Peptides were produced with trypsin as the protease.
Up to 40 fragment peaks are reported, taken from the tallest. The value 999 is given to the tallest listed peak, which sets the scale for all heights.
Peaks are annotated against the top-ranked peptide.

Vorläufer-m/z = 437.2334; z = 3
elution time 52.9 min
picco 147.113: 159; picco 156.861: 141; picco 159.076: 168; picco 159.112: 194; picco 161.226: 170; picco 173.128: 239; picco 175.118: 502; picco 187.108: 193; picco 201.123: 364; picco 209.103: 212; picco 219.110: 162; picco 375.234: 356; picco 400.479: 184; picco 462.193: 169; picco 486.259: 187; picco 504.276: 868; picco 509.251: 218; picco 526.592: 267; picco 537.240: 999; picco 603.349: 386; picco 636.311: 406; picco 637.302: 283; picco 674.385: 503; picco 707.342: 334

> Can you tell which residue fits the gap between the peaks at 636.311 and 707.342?
The peaks are 71.031 apart, matching alanine (A) with residue mass 71.037.

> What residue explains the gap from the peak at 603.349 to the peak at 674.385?
The step is 71.036; alanine (A) has residue mass 71.037 and matches it.

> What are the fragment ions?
[(175.118, "y1"), (375.234, "y3"), (504.276, "y4"), (603.349, "y5"), (674.385, "y6"), (209.103, "b2"), (537.240, "b6"), (636.311, "b7"), (707.342, "b8"), (486.259, "y4-H2O"), (173.128, "internal LS-CO"), (201.123, "internal LS")]

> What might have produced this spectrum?
#1 AHDGGVVAVELSR (prob. 99%)

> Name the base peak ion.
m/z 537.240 corresponds to b6, i.e. the first 6 residues (AHDGGV), charge 1+.

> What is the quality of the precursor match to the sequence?
Against the calculated m/z of 437.2335, the error is -0.2 ppm.